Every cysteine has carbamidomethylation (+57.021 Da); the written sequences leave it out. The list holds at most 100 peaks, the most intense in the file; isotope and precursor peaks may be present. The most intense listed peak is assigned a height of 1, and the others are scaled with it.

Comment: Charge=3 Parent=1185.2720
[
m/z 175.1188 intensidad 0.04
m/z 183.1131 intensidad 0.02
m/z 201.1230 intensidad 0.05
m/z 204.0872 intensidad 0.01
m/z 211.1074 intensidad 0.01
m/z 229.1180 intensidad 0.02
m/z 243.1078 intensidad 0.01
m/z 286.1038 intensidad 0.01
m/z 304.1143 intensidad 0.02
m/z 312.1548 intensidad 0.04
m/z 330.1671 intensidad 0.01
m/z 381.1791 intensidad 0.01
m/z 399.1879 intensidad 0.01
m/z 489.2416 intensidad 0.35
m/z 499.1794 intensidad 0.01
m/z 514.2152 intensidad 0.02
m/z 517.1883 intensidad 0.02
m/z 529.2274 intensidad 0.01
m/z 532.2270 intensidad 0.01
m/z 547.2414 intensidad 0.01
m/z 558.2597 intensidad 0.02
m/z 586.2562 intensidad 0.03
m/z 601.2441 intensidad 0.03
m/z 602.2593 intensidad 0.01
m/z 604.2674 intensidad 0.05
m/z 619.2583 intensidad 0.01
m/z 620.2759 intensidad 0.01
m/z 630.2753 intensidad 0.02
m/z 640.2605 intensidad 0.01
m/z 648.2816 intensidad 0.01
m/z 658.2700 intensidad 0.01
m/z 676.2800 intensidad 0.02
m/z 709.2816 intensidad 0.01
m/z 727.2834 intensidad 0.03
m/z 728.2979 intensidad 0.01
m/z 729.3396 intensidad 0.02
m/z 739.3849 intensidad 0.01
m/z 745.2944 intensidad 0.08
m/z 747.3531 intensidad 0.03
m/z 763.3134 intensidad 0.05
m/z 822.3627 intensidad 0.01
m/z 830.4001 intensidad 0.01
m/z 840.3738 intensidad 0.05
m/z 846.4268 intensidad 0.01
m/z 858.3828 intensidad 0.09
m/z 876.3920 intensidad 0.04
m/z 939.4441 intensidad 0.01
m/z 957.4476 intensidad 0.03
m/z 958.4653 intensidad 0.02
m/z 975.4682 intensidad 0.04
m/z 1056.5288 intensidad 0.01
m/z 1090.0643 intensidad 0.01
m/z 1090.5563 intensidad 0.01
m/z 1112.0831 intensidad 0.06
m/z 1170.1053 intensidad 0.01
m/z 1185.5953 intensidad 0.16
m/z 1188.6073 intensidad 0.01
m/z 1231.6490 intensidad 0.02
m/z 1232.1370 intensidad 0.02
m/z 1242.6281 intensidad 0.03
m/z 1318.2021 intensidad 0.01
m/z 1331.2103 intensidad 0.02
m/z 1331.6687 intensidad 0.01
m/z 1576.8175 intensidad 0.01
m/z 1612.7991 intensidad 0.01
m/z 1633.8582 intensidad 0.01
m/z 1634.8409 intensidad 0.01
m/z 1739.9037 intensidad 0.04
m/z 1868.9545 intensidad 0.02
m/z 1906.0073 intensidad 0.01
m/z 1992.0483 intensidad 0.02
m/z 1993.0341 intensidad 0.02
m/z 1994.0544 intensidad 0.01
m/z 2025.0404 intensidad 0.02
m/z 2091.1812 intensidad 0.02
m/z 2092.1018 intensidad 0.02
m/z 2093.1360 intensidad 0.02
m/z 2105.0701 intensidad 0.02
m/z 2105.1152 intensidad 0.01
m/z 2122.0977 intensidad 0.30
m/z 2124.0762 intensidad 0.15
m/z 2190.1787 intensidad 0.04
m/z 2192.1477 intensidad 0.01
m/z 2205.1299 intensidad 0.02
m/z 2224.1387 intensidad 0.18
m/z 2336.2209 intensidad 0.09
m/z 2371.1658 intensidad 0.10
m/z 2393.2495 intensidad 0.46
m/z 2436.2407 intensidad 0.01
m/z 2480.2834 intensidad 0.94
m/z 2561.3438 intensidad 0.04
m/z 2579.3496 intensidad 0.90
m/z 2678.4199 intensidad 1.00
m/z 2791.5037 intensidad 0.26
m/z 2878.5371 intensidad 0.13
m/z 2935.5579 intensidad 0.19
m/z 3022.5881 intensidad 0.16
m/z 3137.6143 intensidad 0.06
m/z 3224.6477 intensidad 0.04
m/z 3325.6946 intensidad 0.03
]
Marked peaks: 175.1188 (y1 +R), 489.2416 (y4 +GQE), 604.2674 (y5 +D), 1739.9037 (y14), 1868.9545 (y15 +E), 2025.0404 (y17 +GV), 2122.0977 (y18 +P), 1112.0831 (y19^2+ +T), 2336.2209 (y20 +L), 2393.2495 (y21 +G), 2480.2834 (y22 +S), 2579.3496 (y23 +V), 2678.4199 (y24 +V), 2791.5037 (y25 +I), 2878.5371 (y26 +S), 2935.5579 (y27 +G), 3022.5881 (y28 +S), 3137.6143 (y29 +D), 3224.6477 (y30 +S), 3325.6946 (y31 +T), 229.1180 (b2 +EV), 330.1671 (b3 +T), 532.2270 (b5 +SD), 619.2583 (b6 +S), 676.2800 (b7 +G), 763.3134 (b8 +S), 876.3920 (b9 +I), 975.4682 (b10 +V), 1331.6687 (b14), 586.2562 (y5-18), 2105.0701 (y18-17), 2205.1299 (y19-18), 1188.6073 (y21-17^2+), 1231.6490 (y22-18^2+), 2561.3438 (y23-18), 1331.2103 (y24-17^2+), 211.1074 (b2-18), 312.1548 (b3-18), 399.1879 (b4-18), 514.2152 (b5-18), 601.2441 (b6-18), 658.2700 (b7-18), 745.2944 (b8-18), 858.3828 (b9-18), 957.4476 (b10-18), 1056.5288 (b11-18), 2436.2407 (b24-18), 201.1230 (a2), 648.2816 (a7), 286.1038 (internal-TSD-18), 304.1143 (internal-TSD)
Match: EVTSDSGSIVVSGLTPGVEYVYTIQVLRDGQER 99%
Elemental formula: C154H249N41O55
Calculated monoisotopic mass: 3552.7948 Da
Mass error: -0.2 ppm
Backbone bonds with an ion: 20 of 32
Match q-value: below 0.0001
Protein match: Fibronectin (FN1, P02751)
Neutral mass: 3552.794 Da
Order not fixed by the main ion series: E1-V2, G17-V18, Y20-R28, G30-E32

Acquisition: Sample origin: Homo sapiens. The sample: material: laser-microdissected glomeruli (FFPE kidney biopsy); clinical group: C3 glomerulonephritis. Protease: trypsin.